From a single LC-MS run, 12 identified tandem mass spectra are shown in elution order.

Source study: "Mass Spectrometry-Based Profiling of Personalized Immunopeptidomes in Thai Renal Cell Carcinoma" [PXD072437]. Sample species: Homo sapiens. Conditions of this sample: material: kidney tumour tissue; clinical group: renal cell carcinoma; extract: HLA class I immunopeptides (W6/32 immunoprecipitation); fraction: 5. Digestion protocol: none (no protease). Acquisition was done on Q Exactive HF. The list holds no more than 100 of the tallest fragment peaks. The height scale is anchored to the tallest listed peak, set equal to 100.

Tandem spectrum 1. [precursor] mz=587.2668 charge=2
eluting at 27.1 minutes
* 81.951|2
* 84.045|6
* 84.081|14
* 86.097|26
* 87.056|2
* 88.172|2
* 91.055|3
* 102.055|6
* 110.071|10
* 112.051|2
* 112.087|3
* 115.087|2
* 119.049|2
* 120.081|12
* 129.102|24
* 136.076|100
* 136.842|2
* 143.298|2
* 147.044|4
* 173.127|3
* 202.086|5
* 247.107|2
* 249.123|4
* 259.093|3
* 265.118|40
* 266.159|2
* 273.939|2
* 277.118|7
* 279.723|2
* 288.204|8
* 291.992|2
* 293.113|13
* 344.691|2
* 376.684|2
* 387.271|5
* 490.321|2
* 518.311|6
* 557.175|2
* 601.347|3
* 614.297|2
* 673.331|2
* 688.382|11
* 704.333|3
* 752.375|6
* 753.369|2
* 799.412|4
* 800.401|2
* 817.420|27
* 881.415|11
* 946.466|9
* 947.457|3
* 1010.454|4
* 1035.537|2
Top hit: YEESM[Oxidation]MVRL, probability 98%
Precursor mass error: -1.3 ppm; Share of listed intensity explained: 68%; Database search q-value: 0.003; Order not shown by the fragments: S4-M5, R8-L9
Annotated peaks: 288.204 y2, 387.271 y3, 518.311 y4, 752.375 y6, 881.415 y7, 1010.454 y8, 293.113 b2, 601.347 y5-CH4SO, 688.382 y6-CH4SO, 817.420 y7-CH4SO, 946.466 y8-CH4SO, 265.118 a2, 259.093 internal EE, 84.045 imm E-H2O, 86.097 imm L/I, 102.055 imm E, 112.087 imm R-NH3, 136.076 imm Y

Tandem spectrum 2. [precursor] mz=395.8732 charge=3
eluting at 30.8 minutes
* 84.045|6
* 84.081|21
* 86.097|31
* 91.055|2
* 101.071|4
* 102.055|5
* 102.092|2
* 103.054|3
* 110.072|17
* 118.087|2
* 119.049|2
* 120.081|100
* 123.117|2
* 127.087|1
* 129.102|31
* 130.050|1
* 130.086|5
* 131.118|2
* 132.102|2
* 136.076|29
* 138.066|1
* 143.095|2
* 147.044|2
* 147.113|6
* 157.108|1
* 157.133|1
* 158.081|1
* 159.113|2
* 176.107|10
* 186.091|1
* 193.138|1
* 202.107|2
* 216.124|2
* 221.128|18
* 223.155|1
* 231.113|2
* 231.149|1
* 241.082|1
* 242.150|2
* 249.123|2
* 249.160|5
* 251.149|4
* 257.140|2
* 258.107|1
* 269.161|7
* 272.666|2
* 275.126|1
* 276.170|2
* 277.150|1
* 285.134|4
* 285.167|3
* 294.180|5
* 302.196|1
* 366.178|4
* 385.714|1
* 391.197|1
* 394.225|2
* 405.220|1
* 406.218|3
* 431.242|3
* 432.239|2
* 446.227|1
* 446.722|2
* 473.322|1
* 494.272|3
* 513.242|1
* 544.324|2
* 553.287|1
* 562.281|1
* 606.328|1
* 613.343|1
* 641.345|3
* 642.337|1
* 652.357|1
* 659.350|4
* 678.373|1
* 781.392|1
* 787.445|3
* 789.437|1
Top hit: YLQEVFHHL, probability 99%
Precursor mass error: -0.1 ppm; Share of listed intensity explained: 56%; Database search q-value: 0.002; Order not shown by the fragments: Y1-L2
Annotated peaks: 132.102 y1, 269.161 y2, 406.218 y3, 553.287 y4, 652.357 y5, 781.392 y6, 391.197 y6(2+), 277.150 b2, 405.220 b3, 251.149 y2-H2O, 446.227 y7-H2O(2+), 446.722 y7-NH3(2+), 249.160 a2, 242.150 internal LQ, 257.140 internal FH-CO, 258.107 internal QE, 275.126 internal HH, 285.134 internal FH, 513.242 internal EVFH, 84.045 imm E-H2O, 86.097 imm L/I, 101.071 imm Q, 102.055 imm E, 110.072 imm H, 120.081 imm F, 136.076 imm Y

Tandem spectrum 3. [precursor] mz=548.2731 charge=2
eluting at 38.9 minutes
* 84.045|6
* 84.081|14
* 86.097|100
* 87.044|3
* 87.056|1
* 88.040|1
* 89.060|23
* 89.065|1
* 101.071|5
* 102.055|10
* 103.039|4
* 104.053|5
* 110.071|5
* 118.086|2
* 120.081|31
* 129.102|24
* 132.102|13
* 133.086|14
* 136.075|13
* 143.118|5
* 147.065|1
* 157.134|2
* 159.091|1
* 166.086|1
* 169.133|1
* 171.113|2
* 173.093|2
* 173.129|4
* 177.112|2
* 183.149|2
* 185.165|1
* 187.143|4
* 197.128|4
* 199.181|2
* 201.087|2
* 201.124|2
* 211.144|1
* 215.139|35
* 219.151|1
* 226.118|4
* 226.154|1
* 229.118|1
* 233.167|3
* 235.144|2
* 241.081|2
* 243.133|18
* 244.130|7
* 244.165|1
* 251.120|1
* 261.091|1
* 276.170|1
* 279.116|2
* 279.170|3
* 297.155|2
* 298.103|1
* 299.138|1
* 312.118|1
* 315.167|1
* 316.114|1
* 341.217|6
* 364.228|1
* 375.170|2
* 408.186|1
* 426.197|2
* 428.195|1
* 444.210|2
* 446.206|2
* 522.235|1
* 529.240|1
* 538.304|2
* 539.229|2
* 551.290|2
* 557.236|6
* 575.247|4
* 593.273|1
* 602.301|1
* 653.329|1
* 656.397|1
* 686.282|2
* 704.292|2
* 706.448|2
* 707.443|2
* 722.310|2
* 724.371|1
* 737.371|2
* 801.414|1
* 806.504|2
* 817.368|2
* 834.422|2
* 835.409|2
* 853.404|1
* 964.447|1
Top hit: LEEADKMFL, probability 99%
Precursor mass error: -0.1 ppm; Share of listed intensity explained: 58%; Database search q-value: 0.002; Order not shown by the fragments: L1-E2, K6-M7
Annotated peaks: 132.102 y1, 279.170 y2, 538.304 y4, 653.329 y5, 724.371 y6, 853.404 y7, 243.133 b2, 817.368 b7, 964.447 b8, 835.409 y7-H2O, 215.139 a2, 173.093 internal EA-CO, 201.087 internal EA, 244.130 internal DK, 251.120 internal MF-CO, 279.116 internal MF, 298.103 internal EAD-H2O, 315.167 internal ADK, 316.114 internal EAD, 375.170 internal DKM, 444.210 internal EADK, 446.206 internal ADKM, 522.235 internal DKMF, 84.045 imm E-H2O, 84.081 imm K-NH3, 86.097 imm L/I, 88.040 imm D, 102.055 imm E, 104.053 imm M, 120.081 imm F

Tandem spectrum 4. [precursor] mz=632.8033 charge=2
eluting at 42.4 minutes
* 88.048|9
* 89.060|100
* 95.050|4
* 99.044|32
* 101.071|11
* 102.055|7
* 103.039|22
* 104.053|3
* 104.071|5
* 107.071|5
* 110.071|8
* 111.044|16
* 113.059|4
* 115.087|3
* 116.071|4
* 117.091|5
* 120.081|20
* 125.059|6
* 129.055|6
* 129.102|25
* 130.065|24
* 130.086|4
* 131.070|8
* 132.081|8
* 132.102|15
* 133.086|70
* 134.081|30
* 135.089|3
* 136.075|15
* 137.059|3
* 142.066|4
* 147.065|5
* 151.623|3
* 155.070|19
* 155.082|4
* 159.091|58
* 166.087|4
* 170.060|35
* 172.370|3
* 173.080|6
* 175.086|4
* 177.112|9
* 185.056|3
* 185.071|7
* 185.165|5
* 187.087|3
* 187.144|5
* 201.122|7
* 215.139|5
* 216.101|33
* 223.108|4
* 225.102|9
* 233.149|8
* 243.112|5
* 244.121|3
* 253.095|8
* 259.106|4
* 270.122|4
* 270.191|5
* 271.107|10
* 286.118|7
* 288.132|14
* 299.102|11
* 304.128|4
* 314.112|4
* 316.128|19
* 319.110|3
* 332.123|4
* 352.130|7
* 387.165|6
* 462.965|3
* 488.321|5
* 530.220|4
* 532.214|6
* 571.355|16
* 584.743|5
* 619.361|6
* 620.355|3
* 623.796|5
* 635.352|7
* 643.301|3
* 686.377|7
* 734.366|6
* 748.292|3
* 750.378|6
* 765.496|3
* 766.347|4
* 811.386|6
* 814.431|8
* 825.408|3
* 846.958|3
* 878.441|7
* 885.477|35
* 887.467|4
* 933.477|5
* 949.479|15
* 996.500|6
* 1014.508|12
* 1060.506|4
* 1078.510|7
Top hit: WEAQDM[Oxidation]RVTL, probability 99%
Precursor mass error: +0.2 ppm; Share of listed intensity explained: 25%; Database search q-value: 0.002; Order not shown by the fragments: R7-V8
Annotated peaks: 132.102 y1, 233.149 y2, 488.321 y4, 635.352 y5, 750.378 y6, 878.441 y7, 949.479 y8, 1078.510 y9, 316.128 b2, 387.165 b3, 215.139 y2-H2O, 571.355 y5-CH4SO, 686.377 y6-CH4SO, 885.477 y8-CH4SO, 1060.506 y9-H2O, 288.132 a2, 623.796 parent-H2O(2+), 101.071 imm Q, 102.055 imm E, 104.053 imm M, 159.091 imm W

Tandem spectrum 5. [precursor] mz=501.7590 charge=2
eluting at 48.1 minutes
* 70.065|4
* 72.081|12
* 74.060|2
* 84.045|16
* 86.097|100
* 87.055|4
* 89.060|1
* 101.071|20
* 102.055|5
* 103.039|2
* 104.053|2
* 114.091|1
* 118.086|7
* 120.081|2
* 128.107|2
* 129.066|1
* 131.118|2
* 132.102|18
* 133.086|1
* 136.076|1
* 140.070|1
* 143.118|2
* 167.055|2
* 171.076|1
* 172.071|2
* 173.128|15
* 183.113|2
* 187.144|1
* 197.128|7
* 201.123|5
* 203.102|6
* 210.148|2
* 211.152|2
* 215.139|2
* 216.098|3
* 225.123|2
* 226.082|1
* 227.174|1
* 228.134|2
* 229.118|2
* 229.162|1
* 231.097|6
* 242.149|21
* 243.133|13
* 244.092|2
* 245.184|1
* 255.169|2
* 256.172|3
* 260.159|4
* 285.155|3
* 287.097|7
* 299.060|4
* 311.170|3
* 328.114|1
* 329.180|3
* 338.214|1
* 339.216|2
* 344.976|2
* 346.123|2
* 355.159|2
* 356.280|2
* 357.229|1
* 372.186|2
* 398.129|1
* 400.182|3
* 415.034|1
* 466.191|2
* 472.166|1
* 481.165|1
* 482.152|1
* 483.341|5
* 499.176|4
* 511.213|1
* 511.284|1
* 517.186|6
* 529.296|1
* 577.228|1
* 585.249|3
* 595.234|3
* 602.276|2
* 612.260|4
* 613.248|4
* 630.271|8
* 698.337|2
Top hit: TEDGNILQL, probability 99%
Precursor mass error: +0.5 ppm; Share of listed intensity explained: 65%; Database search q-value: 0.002; Order not shown by the fragments: T1-E2, G4-N5
Annotated peaks: 132.102 y1, 260.159 y2, 231.097 b2, 346.123 b3, 517.186 b5, 630.271 b6, 114.091 y1-H2O, 242.149 y2-H2O, 243.133 y2-NH3, 328.114 b3-H2O, 499.176 b5-H2O, 612.260 b6-H2O, 613.248 b6-NH3, 74.060 a1, 203.102 a2, 602.276 a6, 172.071 internal GN, 227.174 internal IL, 228.134 internal NI, 285.155 internal GNI, 287.097 internal DGN, 400.182 internal DGNI, 84.045 imm E-H2O, 86.097 imm L/I, 87.055 imm N, 101.071 imm Q, 102.055 imm E

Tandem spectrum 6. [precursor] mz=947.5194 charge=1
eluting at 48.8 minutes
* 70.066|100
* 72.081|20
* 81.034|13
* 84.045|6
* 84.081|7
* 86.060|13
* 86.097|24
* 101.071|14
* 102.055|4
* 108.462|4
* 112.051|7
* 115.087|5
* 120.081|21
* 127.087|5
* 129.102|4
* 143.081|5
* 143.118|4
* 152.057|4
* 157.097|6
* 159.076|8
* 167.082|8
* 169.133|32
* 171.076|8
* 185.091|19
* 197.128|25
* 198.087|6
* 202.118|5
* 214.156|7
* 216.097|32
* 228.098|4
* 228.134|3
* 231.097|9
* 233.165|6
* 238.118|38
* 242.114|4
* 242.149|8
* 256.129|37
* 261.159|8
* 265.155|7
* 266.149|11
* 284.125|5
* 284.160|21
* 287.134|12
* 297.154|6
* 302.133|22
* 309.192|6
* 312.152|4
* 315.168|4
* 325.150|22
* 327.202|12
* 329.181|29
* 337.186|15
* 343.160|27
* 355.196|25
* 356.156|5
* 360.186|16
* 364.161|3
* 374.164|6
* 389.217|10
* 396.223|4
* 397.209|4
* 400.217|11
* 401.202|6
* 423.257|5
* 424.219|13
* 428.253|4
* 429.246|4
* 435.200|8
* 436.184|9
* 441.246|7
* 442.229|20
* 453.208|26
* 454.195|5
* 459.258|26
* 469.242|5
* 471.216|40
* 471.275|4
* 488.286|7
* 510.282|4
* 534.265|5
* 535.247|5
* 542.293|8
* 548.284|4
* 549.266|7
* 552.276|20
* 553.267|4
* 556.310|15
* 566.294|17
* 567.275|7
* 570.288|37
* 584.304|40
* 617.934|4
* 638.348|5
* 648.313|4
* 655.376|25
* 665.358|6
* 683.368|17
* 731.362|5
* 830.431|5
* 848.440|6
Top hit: VPSASQLFV, probability 99%
Precursor mass error: -0.3 ppm; Share of listed intensity explained: 58%; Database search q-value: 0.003; Order not shown by the fragments: V1-P2
Annotated peaks: 265.155 y2, 197.128 b2, 284.160 b3, 355.196 b4, 442.229 b5, 570.288 b6, 683.368 b7, 830.431 b8, 488.286 y4-H2O, 337.186 b4-H2O, 424.219 b5-H2O, 552.276 b6-H2O, 665.358 b7-H2O, 169.133 a2, 327.202 a4, 542.293 a6, 655.376 a7, 238.118 internal PSA-H2O, 256.129 internal PSA, 287.134 internal ASQ, 329.181 internal SQL, 343.160 internal PSAS, 374.164 internal SASQ, 389.217 internal QLF, 400.217 internal ASQL, 471.216 internal PSASQ, 584.304 internal PSASQL, 70.066 imm P, 72.081 imm V, 84.045 imm Q-NH3, 86.097 imm L/I, 101.071 imm Q, 120.081 imm F

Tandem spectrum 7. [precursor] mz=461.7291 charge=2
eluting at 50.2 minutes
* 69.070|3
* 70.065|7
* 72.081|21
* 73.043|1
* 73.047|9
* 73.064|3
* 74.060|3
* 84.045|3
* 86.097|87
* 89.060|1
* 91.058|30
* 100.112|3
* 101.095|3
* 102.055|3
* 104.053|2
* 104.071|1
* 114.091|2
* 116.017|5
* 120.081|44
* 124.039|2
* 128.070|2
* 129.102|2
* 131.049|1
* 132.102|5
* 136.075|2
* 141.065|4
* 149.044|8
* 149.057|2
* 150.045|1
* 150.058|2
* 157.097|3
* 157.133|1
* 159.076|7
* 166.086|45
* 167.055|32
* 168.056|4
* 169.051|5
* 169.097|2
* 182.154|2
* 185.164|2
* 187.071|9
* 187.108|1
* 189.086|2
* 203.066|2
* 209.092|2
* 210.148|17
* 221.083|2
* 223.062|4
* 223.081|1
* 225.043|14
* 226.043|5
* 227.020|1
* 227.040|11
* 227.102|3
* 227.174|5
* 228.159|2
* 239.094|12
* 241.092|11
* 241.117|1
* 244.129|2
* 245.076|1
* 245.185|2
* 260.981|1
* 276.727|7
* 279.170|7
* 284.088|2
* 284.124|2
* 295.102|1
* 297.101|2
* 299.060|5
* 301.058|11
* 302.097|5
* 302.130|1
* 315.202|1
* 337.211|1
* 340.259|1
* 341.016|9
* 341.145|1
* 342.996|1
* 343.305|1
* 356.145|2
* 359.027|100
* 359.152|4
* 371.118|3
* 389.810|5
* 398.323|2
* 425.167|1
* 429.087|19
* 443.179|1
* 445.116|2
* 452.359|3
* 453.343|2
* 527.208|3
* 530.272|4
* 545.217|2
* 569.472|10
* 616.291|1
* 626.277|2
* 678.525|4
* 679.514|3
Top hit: GEDSVGVIF, probability 95%
Precursor mass error: -0.8 ppm; Share of listed intensity explained: 35%; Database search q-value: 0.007; Order not shown by the fragments: G1-E2, S4-G6
Annotated peaks: 166.086 y1, 279.170 y2, 187.071 b2, 302.097 b3, 545.217 b6, 284.088 b3-H2O, 371.118 b4-H2O, 527.208 b6-H2O, 626.277 b7-H2O, 159.076 a2, 244.129 internal SVG, 359.152 internal DSVG, 72.081 imm V, 84.045 imm E-H2O, 86.097 imm L/I, 102.055 imm E, 120.081 imm F

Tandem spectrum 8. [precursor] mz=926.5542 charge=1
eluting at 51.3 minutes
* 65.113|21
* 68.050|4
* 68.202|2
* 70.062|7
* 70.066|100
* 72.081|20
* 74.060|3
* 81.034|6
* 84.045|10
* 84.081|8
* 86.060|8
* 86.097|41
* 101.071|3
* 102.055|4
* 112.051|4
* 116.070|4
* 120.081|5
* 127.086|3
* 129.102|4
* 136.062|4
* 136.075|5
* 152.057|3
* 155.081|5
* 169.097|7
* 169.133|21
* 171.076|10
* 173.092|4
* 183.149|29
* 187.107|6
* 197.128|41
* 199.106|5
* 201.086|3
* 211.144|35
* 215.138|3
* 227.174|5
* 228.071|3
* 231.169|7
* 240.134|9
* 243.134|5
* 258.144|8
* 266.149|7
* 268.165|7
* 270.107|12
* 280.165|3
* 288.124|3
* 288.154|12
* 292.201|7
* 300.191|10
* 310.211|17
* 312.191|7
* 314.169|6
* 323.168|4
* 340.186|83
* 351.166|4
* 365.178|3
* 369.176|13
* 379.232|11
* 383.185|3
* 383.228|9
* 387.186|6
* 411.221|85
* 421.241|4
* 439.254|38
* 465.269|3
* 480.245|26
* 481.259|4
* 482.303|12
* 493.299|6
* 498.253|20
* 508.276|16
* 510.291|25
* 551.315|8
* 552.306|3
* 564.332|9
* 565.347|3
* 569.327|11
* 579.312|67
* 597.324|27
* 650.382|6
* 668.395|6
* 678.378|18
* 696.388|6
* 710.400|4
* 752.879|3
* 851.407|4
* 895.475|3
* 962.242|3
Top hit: VPLEASVLV, probability 99%
Precursor mass error: -1.6 ppm; Share of listed intensity explained: 61%; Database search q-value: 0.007; Order not shown by the fragments: V1-P2, L8-V9
Annotated peaks: 231.169 y2, 197.128 b2, 310.211 b3, 439.254 b4, 510.291 b5, 597.324 b6, 696.388 b7, 421.241 b4-H2O, 579.312 b6-H2O, 678.378 b7-H2O, 169.133 a2, 569.327 a6, 668.395 a7, 240.134 internal ASV-H2O, 258.144 internal ASV, 300.191 internal SVL, 314.169 internal LEA, 340.186 internal PLE, 387.186 internal EASV, 411.221 internal PLEA, 498.253 internal PLEAS, 70.066 imm P, 72.081 imm V, 84.045 imm E-H2O, 86.097 imm L/I, 102.055 imm E

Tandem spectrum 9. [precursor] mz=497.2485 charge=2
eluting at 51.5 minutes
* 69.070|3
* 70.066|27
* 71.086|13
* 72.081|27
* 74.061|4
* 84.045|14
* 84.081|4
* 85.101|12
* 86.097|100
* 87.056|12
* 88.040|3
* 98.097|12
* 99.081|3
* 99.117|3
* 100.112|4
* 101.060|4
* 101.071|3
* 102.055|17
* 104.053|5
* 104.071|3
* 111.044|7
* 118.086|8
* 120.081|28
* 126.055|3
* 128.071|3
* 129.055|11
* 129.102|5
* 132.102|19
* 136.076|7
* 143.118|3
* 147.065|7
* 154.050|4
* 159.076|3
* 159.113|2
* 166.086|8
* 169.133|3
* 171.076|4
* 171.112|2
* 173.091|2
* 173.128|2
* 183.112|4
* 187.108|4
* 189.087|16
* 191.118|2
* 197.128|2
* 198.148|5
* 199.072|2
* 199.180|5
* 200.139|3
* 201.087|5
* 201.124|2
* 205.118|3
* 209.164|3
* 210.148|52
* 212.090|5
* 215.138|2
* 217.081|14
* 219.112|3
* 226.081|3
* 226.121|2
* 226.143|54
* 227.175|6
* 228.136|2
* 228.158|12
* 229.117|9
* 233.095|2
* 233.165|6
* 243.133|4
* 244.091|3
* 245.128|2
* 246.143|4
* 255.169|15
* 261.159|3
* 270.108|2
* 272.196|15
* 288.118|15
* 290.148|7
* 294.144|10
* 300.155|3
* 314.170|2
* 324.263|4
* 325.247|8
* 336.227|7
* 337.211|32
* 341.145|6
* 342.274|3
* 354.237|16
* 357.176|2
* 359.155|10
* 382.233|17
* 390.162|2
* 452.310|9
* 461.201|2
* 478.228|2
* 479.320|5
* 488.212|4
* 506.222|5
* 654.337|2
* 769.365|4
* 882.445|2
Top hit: SEAAFIENL, probability 99%
Precursor mass error: +1.0 ppm; Share of listed intensity explained: 34%; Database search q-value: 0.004; Order not shown by the fragments: S1-E2, I6-E7
Annotated peaks: 132.102 y1, 246.143 y2, 217.081 b2, 288.118 b3, 359.155 b4, 506.222 b5, 229.117 y2-NH3, 357.176 y3-H2O, 199.072 b2-H2O, 270.108 b3-H2O, 341.145 b4-H2O, 488.212 b5-H2O, 189.087 a2, 478.228 a5, 290.148 internal AAF, 84.045 imm E-H2O, 86.097 imm L/I, 87.056 imm N, 102.055 imm E, 120.081 imm F

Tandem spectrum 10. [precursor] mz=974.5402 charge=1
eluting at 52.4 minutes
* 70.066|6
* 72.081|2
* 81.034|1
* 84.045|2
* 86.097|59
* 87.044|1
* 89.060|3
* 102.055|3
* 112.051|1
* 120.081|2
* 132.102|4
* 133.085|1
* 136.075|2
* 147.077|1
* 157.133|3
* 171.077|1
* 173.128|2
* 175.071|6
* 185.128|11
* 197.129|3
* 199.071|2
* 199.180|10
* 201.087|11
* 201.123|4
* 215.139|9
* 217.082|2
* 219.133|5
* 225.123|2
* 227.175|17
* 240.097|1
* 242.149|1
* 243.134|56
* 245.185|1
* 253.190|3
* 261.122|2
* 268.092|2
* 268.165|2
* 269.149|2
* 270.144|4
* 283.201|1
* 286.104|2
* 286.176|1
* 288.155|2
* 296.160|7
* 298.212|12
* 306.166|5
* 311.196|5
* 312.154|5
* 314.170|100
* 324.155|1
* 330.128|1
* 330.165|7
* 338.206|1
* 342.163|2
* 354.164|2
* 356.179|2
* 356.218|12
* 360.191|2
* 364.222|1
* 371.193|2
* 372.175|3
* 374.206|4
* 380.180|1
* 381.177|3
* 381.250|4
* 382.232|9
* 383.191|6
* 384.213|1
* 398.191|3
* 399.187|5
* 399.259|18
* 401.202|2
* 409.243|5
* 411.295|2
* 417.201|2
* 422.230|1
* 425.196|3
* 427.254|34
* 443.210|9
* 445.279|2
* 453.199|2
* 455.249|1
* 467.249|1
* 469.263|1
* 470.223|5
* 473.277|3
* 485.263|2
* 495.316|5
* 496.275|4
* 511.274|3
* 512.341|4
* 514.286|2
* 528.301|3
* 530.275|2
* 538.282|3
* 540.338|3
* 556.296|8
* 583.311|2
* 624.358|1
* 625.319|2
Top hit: IEALLESSL, probability 99%
Precursor mass error: -0.3 ppm; Share of listed intensity explained: 70%; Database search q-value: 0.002; Order not shown by the fragments: I1-E2
Annotated peaks: 132.102 y1, 219.133 y2, 306.166 y3, 243.134 b2, 314.170 b3, 427.254 b4, 540.338 b5, 201.123 y2-H2O, 288.155 y3-H2O, 417.201 y4-H2O, 409.243 b4-H2O, 215.139 a2, 286.176 a3, 399.259 a4, 512.341 a5, 147.077 internal SS-CO, 157.133 internal AL-CO, 175.071 internal SS, 185.128 internal AL, 199.071 internal ES-H2O, 199.180 internal LL-CO, 201.087 internal EA, 217.082 internal ES, 227.175 internal LL, 298.212 internal ALL, 312.154 internal LES-H2O, 330.165 internal LES, 338.206 internal LLE-H2O, 356.218 internal LLE, 84.045 imm E-H2O, 86.097 imm L/I, 102.055 imm E

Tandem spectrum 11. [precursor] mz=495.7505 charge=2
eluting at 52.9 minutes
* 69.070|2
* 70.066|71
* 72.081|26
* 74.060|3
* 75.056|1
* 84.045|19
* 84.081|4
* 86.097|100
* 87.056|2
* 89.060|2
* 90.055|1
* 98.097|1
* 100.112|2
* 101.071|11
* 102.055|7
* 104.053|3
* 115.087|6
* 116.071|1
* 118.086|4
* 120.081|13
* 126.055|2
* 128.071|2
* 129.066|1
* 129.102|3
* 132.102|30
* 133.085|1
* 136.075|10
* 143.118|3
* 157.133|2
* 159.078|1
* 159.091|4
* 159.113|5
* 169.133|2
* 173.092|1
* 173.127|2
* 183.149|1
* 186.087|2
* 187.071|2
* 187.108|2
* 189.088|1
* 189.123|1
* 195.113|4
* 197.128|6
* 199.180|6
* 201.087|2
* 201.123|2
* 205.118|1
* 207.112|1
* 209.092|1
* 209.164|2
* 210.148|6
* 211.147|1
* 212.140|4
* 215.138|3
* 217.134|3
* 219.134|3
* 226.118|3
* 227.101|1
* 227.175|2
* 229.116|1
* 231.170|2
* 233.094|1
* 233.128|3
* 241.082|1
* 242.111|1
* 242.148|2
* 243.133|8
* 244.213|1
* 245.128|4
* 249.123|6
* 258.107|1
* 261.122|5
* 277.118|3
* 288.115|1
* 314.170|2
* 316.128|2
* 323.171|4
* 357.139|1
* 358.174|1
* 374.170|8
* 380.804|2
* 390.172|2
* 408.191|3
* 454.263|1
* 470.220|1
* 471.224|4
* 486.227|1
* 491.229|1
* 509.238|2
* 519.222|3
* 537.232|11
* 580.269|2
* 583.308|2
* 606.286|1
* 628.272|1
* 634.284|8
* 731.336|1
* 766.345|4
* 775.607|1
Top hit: YPFEPPQI, probability 98%
Precursor mass error: +0.6 ppm; Share of listed intensity explained: 68%; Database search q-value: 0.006; Order not shown by the fragments: Y1-P2
Annotated peaks: 132.102 y1, 454.263 y4, 583.308 y5, 261.122 b2, 408.191 b3, 537.232 b4, 634.284 b5, 731.336 b6, 242.148 y2-H2O, 243.133 y2-NH3, 519.222 b4-H2O, 233.128 a2, 509.238 a4, 606.286 a5, 195.113 internal PP, 209.092 internal EP-H2O, 217.134 internal PF-CO, 226.118 internal PQ, 227.101 internal EP, 245.128 internal PF, 249.123 internal FE-CO, 277.118 internal FE, 323.171 internal PPQ, 374.170 internal PFE, 471.224 internal PFEP, 70.066 imm P, 84.045 imm E-H2O, 86.097 imm L/I, 101.071 imm Q, 102.055 imm E, 120.081 imm F, 136.075 imm Y

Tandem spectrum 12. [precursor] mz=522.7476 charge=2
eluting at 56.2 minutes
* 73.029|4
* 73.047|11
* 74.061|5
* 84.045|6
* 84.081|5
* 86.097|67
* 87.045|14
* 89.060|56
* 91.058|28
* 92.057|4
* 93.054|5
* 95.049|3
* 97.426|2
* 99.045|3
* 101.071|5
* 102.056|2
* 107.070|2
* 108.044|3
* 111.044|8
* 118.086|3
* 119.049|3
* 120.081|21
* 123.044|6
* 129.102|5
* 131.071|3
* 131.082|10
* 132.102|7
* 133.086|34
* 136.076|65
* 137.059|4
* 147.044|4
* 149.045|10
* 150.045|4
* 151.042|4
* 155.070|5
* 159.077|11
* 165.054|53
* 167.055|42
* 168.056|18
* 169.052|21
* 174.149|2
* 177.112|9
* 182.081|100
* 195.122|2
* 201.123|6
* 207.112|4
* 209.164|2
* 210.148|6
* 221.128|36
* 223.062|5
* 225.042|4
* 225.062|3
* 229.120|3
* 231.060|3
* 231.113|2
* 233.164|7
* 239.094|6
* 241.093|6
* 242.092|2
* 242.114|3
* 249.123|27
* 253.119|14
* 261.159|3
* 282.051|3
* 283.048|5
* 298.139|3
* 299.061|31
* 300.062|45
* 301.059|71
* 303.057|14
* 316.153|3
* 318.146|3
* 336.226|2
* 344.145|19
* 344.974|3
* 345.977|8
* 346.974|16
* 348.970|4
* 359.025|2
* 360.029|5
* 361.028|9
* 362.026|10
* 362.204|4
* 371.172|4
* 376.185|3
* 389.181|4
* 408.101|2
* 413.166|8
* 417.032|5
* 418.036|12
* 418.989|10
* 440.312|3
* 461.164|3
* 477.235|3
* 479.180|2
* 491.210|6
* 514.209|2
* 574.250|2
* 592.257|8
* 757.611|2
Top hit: TFIDDISAY, probability 99%
Precursor mass error: -0.5 ppm; Share of listed intensity explained: 34%; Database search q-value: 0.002; Order not shown by the fragments: T1-F2, I6-S7
Annotated peaks: 182.081 y1, 253.119 y2, 249.123 b2, 362.204 b3, 477.235 b4, 592.257 b5, 231.113 b2-H2O, 574.250 b5-H2O, 74.061 a1, 221.128 a2, 298.139 internal DIS-H2O, 316.153 internal DIS, 344.145 internal IDD, 376.185 internal FID, 491.210 internal FIDD, 86.097 imm L/I, 120.081 imm F, 136.076 imm Y